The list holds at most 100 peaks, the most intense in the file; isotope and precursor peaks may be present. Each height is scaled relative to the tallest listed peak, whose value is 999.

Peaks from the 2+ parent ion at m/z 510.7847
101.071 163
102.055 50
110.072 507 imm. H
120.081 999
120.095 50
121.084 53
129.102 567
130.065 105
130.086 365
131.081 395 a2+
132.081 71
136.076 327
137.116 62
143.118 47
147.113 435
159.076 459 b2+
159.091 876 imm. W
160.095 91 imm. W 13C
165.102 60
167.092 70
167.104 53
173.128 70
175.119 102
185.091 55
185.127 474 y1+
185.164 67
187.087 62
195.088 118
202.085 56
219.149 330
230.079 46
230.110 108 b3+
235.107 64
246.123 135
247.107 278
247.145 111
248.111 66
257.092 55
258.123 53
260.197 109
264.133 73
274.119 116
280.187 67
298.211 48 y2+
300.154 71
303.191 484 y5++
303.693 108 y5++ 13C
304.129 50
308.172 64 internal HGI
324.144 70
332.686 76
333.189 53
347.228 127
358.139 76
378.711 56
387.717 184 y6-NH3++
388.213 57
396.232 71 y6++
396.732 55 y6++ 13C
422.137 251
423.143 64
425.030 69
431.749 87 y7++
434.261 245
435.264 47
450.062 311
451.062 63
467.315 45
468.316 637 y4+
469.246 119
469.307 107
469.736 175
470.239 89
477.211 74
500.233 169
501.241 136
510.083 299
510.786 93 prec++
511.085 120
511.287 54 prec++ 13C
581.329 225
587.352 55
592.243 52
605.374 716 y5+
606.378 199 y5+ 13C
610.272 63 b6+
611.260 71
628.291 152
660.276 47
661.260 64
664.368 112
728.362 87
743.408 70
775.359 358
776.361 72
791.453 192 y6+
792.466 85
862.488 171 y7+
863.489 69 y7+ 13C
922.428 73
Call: SAAWHGILR(+10)
Assignment confidence: almost certain, 99%
Mods: a heavy SILAC label on R9; Elemental formula: C40[13C]6H71N11[15N]4O11; Theoretical neutral mass: 1019.5540 Da; Precursor error: +0.8 ppm; Matched intensity: 38%; Protein: Nuclear apoptosis-inducing factor 1 (NAIF1, Q69YI7); Location: 45-53; Taxon: Homo sapiens; Precursor neutral mass: 1019.555 Da; Residues the ladder does not order: S1-A2

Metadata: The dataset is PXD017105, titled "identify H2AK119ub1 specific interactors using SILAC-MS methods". Biological source: Homo sapiens. Conditions of this sample: strain: HEK293T; material: nuclear extract pull-down; extract: mononucleosome pull-down, in-gel digest; bait: H2AK119ub1 mononucleosome and unmodified H2A mononucleosome mixed. Protease used: trypsin. The instrument was Q Exactive, and the fragmentation method was HCD.